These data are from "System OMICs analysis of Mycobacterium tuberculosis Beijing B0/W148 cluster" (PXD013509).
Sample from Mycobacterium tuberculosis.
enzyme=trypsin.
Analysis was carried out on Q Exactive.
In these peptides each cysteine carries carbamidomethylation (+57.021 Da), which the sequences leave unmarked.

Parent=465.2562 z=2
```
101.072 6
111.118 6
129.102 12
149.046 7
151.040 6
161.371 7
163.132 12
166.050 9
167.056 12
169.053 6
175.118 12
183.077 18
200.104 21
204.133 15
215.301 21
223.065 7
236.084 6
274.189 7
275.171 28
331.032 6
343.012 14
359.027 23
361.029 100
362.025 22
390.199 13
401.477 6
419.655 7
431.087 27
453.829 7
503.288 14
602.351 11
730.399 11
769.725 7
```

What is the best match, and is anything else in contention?
AQQVLDAGK
Confidence: 99%

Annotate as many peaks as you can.
imm Q: 101.072
y1-H2O: 129.102
b2-NH3: 183.077
b2: 200.104
y2: 204.133
y3: 275.171
y4: 390.199
y5: 503.288
y6: 602.351
y7: 730.399

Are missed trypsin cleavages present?
None present.

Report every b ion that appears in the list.
b2.